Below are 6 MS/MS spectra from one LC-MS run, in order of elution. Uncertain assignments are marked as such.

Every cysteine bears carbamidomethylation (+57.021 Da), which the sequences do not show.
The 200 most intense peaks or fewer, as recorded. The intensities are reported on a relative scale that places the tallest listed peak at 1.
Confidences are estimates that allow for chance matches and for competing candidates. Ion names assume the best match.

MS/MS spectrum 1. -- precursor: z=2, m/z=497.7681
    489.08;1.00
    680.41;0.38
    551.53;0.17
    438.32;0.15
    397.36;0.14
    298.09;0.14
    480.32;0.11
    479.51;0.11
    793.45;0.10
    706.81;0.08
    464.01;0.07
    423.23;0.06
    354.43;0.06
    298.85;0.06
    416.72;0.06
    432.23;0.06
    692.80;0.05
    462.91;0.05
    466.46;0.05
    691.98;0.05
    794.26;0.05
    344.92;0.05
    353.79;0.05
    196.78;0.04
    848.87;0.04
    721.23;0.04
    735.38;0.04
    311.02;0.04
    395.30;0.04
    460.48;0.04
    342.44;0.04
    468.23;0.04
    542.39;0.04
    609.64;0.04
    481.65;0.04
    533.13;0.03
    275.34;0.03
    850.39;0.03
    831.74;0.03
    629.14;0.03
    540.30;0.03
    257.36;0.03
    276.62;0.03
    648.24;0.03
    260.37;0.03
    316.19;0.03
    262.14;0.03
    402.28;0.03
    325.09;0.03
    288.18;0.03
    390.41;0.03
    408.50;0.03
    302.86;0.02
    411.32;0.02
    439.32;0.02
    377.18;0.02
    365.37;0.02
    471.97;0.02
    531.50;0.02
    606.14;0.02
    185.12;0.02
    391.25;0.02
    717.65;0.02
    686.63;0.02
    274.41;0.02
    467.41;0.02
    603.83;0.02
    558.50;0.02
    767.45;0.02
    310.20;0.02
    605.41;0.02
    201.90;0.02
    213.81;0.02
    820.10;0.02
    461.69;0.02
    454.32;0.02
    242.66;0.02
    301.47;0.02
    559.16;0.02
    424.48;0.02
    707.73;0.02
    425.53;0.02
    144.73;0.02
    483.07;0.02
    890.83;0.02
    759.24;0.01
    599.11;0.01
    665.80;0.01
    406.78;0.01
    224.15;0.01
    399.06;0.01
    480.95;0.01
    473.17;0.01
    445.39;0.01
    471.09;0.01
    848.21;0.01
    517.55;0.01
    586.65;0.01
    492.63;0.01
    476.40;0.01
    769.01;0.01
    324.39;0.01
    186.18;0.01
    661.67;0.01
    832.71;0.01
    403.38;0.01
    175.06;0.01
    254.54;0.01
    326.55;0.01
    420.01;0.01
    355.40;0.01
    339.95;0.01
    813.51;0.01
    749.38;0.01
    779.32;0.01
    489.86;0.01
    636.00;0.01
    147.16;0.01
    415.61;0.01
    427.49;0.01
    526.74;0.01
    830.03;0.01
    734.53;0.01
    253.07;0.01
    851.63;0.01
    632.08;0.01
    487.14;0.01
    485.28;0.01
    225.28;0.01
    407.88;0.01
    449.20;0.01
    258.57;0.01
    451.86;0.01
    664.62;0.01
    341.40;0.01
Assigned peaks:
ion	m/z
y2 +IK	260.37
y7	793.45
y7^2+	397.36
b5	390.41
b8 +ITM	735.38
a4	275.34
precursor-H2O^2+	489.08
y7 isotope	794.26
Candidate: GSGTSITMIK
Reliability: 80%
Measured neutral mass: 993.522 Da

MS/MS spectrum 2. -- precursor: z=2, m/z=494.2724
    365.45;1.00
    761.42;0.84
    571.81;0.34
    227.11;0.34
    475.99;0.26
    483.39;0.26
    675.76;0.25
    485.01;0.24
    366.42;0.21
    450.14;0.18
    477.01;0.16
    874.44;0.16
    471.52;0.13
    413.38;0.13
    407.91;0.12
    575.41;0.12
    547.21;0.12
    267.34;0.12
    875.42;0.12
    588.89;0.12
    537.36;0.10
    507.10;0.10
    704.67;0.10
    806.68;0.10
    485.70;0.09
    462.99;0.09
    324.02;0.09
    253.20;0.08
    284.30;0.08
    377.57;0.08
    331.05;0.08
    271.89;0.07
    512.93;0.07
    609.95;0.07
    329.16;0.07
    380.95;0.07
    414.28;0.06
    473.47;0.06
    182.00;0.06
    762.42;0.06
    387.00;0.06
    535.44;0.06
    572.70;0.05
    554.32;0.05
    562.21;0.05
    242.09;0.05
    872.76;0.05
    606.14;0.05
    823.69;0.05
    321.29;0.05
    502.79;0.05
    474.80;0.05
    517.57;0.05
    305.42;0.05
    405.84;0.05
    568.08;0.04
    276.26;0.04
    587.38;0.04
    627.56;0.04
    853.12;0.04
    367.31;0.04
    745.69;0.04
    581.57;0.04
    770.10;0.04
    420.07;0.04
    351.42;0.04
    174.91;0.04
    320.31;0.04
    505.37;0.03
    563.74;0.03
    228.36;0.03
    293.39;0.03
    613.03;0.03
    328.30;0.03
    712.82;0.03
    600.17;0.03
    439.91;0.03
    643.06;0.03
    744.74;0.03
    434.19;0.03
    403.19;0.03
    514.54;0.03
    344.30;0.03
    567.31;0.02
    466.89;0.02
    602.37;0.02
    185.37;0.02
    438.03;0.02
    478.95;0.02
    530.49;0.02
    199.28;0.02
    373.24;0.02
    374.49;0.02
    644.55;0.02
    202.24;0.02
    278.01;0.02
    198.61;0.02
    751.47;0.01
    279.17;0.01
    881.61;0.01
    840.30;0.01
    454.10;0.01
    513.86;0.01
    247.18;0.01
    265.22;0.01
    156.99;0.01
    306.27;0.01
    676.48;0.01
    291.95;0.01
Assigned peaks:
ion	m/z
y2 +EK	276.26
y5 +GEL	575.41
y7 +GE	761.42
y8 +L	874.44
b2 +IL	227.11
b3 +G	284.30
b4 +E	413.38
y7 isotope	762.42
Candidate: ILGEGELEK
Reliability: 45%
Measured neutral mass: 986.530 Da

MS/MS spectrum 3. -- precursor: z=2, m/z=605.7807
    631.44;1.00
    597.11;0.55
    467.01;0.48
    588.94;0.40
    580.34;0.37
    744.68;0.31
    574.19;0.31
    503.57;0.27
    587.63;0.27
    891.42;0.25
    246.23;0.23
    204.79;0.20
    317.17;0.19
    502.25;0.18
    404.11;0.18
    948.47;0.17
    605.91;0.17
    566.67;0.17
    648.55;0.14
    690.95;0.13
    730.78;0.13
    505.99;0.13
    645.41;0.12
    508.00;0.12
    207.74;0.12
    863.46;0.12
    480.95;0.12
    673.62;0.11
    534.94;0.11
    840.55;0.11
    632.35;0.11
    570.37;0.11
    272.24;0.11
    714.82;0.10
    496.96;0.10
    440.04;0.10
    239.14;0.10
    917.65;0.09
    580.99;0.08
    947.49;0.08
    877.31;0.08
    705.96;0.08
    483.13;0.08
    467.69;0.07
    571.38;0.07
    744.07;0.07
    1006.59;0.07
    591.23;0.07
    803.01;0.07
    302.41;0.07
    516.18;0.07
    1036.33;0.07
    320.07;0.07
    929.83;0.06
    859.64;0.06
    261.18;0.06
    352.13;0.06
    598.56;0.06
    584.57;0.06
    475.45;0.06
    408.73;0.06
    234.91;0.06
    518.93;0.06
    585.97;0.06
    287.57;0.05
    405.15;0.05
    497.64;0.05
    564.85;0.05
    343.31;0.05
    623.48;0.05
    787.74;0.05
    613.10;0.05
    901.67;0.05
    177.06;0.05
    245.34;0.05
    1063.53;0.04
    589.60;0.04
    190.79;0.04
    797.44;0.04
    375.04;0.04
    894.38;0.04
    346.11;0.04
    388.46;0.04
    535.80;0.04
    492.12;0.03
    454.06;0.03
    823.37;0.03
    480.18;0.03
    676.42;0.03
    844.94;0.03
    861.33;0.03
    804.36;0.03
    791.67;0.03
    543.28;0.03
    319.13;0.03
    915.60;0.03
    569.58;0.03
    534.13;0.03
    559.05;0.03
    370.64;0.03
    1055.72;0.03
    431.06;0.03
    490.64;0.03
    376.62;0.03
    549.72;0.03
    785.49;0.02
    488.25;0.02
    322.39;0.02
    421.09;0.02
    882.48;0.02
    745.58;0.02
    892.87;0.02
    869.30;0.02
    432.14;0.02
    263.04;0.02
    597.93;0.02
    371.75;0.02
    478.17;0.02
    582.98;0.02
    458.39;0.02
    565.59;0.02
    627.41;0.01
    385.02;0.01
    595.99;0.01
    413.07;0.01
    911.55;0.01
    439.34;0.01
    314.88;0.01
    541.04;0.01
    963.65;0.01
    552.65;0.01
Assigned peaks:
ion	m/z
y2 +AR	246.23
y3 +A	317.17
y5 +NA	502.25
y6 +E	631.44
y7 +I	744.68
y8 +F	891.42
y9 +D	1006.59
y10 +G	1063.53
b3 +M(ox)GD	320.07
b4 +F	467.01
b5 +I	580.34
b7 +EN	823.37
b8 +A	894.38
b10 +AA	1036.33
b8-NH3	877.31
b9-H2O	947.49
b9-NH3	948.47
a2	177.06
precursor-H2O^2+	597.11
y6 isotope	632.35
y7 isotope	745.58
Candidate: M(ox)GDFIENAAAR
Reliability: 99%
Modifications: oxidation on M1 | Chemical formula: C50H79N15O18S | Calculated mass: 1209.5448 Da | Measured neutral mass: 1209.547 Da

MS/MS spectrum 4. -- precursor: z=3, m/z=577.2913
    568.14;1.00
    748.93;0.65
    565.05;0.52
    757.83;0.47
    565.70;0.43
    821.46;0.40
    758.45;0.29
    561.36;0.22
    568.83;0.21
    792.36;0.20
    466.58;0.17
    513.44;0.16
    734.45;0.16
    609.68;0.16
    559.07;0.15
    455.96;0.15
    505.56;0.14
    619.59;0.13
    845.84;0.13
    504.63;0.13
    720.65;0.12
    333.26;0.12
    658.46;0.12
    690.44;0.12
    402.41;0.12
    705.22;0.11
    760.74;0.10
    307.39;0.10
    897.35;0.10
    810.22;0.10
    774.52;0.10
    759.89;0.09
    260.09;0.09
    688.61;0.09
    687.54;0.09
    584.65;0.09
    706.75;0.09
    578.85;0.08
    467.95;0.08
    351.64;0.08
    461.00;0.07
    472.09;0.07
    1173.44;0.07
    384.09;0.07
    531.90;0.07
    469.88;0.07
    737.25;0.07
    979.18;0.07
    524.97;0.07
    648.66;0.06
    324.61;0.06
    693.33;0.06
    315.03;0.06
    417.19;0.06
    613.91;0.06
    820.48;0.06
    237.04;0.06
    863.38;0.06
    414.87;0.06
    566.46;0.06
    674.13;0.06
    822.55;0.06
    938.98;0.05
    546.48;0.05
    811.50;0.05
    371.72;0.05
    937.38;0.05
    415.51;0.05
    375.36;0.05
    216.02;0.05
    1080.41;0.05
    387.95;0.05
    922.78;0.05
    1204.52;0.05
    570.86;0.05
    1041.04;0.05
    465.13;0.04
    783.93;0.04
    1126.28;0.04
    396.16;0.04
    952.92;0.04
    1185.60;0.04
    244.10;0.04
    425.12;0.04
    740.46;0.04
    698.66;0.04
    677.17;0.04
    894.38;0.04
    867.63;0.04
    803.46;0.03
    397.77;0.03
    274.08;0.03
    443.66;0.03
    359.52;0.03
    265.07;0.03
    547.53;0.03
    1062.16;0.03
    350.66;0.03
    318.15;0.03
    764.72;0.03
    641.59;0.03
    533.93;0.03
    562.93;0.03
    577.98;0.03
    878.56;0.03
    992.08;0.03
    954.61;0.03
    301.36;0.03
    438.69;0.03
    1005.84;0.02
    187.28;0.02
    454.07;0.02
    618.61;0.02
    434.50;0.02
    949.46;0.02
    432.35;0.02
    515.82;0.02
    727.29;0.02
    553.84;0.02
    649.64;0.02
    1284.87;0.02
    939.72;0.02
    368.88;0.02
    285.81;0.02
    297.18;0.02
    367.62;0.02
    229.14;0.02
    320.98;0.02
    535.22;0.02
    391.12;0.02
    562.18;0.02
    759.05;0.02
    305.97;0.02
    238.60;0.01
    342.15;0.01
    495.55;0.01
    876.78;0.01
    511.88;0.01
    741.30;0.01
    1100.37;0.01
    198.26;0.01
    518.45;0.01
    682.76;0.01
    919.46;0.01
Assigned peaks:
ion	m/z
y6	561.36
y15^2+	757.83
y16^2+ +K	821.46
b6	720.65
b7 +F	867.63
b9^2+ +AS	513.44
y9-H2O	774.52
y15-H2O^2+	748.93
b9-H2O^2+ or y5	504.63
y9 or b16^2+	792.36
y6 isotope	562.18
Candidate: SKPPFYFASGSGSVNGK
Reliability: 99%
Modifications: none | Chemical formula: C79H116N20O24 | Calculated mass: 1728.8471 Da | Measured neutral mass: 1728.852 Da

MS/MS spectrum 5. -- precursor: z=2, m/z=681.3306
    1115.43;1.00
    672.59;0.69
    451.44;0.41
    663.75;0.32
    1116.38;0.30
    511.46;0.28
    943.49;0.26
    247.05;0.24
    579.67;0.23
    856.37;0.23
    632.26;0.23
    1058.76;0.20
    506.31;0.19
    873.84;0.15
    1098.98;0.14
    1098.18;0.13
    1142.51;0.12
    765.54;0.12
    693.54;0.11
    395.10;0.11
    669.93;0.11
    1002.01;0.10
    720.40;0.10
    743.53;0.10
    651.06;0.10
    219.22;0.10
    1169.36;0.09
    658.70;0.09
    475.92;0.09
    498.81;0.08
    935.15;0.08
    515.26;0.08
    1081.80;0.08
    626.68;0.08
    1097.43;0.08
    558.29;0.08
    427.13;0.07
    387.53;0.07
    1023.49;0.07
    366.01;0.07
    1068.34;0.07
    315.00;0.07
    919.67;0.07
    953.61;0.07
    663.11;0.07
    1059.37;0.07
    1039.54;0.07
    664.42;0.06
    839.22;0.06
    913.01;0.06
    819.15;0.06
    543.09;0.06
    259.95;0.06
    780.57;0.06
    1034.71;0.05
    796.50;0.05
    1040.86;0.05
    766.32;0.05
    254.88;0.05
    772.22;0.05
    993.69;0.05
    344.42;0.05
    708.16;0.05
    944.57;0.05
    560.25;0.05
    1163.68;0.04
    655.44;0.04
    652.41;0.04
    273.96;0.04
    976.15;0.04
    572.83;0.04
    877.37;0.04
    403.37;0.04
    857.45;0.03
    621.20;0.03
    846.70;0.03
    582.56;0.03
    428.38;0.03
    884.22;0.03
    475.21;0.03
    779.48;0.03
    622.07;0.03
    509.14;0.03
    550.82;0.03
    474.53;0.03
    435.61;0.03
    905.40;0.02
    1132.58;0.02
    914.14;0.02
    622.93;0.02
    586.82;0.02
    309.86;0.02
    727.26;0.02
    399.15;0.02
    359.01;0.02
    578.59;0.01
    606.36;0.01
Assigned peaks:
ion	m/z
y3 +YLR	451.44
y5 +NQ	693.54
y6 +Y	856.37
y7 +S	943.49
y8 +D	1058.76
y9 +G	1115.43
y10^2+ +F	632.26
b2 +VF	247.05
b5 +GDS	506.31
b7-H2O	765.54
a2	219.22
precursor-H2O^2+	672.59
y6 isotope	857.45
y7 isotope	944.57
y9 isotope	1116.38
Candidate: VFGDSYNQYLR
Reliability: 98%
Modifications: none | Chemical formula: C62H88N16O19 | Calculated mass: 1360.6412 Da | Measured neutral mass: 1360.647 Da

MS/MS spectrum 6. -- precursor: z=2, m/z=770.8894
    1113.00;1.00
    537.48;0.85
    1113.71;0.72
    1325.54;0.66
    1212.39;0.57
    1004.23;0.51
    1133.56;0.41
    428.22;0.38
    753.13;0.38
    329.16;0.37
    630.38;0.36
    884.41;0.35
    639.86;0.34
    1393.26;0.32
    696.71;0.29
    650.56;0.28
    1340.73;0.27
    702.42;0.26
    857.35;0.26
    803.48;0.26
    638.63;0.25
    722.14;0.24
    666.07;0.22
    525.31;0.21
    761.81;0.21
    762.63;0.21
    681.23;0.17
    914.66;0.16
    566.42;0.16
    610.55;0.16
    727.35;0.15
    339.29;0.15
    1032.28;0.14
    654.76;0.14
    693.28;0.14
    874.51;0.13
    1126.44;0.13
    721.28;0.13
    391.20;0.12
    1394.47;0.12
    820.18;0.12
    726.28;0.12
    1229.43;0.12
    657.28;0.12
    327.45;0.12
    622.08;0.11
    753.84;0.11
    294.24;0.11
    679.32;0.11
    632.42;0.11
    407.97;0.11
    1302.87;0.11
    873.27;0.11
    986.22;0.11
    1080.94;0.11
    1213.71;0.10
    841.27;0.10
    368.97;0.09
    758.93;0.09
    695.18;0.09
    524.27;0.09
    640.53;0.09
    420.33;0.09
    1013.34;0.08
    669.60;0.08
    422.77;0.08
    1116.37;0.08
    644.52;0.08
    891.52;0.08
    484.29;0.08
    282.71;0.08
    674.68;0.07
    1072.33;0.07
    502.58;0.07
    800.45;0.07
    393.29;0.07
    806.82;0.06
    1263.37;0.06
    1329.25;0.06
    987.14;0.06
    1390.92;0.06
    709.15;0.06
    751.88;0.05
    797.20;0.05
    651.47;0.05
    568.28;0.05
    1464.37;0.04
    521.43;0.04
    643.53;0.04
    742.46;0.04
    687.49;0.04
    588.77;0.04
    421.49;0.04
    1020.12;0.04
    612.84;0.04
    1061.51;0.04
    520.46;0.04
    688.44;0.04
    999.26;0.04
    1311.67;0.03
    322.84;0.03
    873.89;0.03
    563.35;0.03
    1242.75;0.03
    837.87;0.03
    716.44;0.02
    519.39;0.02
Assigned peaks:
ion	m/z
y2 +FK	294.24
y3 +N	407.97
y4 +E	537.48
y5 +I	650.56
y6 +A	721.28
y7 +Y	884.41
y9 +ND	1113.71
y10 +V	1212.39
y11 +L	1325.54
y12^2+ +Q	727.35
b3 +SQL	329.16
b4 +V	428.22
b6 +ND	657.28
b7 +Y	820.18
b8 +A	891.52
b10 +IE	1133.56
y3-NH3	391.20
b5-H2O	524.27
b5-NH3	525.31
b8-H2O	873.27
b11-H2O	1229.43
precursor-H2O^2+	761.81
y5 isotope	651.47
Candidate: SQLVNDYAIENFK
Reliability: 99%
Modifications: none | Chemical formula: C69H105N17O23 | Calculated mass: 1539.7569 Da | Measured neutral mass: 1539.764 Da

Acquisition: Species listed for the study: Acetobacterium wieringae and Anaerotignum neopropionicum DSM 3847. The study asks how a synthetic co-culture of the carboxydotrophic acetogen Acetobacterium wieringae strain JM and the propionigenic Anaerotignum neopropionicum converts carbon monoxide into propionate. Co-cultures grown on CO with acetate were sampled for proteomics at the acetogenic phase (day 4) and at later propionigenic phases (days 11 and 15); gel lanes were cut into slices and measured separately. The sample: strain: Acetobacterium wieringae strain JM + Anaerotignum neopropionicum DSM 3847; material: cell pellet; treatment: carbon monoxide with 20 mM acetate; medium: basal medium with 1 mM formate, 0.1 g/L yeast extract, 20 mM acetate, CO/N2/CO2 (50:30:20) headspace; time: day 15; extract: SDS lysate, in-gel trypsin digest; fraction: gel slice 4. Protease: trypsin. Tandem mass spectra were obtained on LTQ Orbitrap by means of CID fragmentation. The fragment scans are low resolution (about ±0.5 m/z).